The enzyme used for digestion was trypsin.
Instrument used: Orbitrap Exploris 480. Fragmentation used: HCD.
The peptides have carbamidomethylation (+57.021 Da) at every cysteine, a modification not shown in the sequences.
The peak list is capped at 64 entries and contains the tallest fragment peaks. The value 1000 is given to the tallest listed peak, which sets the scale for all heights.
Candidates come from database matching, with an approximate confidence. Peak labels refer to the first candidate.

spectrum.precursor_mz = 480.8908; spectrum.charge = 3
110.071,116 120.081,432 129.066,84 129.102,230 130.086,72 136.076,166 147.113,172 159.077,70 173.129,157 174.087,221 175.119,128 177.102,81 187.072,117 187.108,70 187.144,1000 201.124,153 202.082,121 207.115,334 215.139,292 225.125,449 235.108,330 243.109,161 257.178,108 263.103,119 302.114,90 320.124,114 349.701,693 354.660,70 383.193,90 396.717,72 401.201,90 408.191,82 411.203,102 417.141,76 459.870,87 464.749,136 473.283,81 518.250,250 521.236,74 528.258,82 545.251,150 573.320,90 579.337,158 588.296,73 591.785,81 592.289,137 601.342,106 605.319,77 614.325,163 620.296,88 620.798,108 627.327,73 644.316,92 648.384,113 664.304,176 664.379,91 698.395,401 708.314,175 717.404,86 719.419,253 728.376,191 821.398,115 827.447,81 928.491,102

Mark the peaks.
110.07 Imm-H; 120.08 Imm-F; 129.10 y1-H2O; 130.09 y1-NH3; 136.08 Imm-Y; 147.11 y1; 174.09 a2; 202.08 b2; 320.12 internal-GFD; 354.66 y5++; 408.19 y3; 411.20 y6++; 518.25 y8++; 545.25 y4; 588.30 y10-CH4SO++; 591.79 y9++; 620.30 y10++; 620.80 y10++ isotope; 644.32 y5-CH4SO; 708.31 y5; 821.40 y6

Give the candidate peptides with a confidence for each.
- NSGFDVLYHNM[Oxidation]K	secure
Probably mixed in: TIEGITVTVHM[Oxidation]PK/3 at m/z 481.26, with 215.14 b2; 401.20 b4; 528.26 y4; 627.33 y5; 728.38 y6; 827.45 y7; 928.49 y8